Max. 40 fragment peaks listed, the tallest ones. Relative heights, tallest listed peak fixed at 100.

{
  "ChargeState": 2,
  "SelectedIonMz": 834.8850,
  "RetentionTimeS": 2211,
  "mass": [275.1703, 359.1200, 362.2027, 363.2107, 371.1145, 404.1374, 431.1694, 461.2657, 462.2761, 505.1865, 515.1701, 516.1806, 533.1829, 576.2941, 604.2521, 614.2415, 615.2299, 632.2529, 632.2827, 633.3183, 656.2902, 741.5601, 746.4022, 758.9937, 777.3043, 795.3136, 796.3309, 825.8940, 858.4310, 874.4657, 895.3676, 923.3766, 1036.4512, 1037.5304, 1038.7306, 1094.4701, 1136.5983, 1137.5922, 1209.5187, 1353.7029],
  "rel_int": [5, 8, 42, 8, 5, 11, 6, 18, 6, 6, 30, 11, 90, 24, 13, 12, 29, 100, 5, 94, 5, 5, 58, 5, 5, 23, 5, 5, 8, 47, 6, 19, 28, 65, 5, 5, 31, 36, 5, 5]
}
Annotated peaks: [(275.1703, "y2"), (362.2027, "y3"), (404.1374, "b4"), (461.2657, "y4"), (505.1865, "a5"), (515.1701, "b5-H2O"), (533.1829, "b5"), (576.2941, "y5"), (604.2521, "a6"), (614.2415, "b6-H2O"), (632.2529, "b6"), (633.3183, "y6"), (746.4022, "y7"), (777.3043, "b7-H2O"), (795.3136, "b7"), (825.8940, "precursor-H2O++"), (874.4657, "y8"), (923.3766, "b8"), (1036.4512, "b9"), (1037.5304, "y9"), (1136.5983, "y10"), (1137.5922, "y10 M+1")]
Candidate sequences:
* [Carbamidomethyl]-SGDSEVYQLGDVSQK, probability 50%
* SGD[Carbamidomethyl]SEVYQLGDVSQK, probability 5%
Too few site-determining ions to place the modification firmly.
Observed mass: 1667.755 Da

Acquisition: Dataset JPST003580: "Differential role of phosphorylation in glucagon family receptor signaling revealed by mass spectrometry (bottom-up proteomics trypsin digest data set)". The origin of the sample is Homo sapiens. Conditions of this sample: strain: FreeStyle 293-F; material: cells; treatment: GIP (1-42); dose: 1 µM; time: 10 min. Enzymatic digestion was performed using trypsin.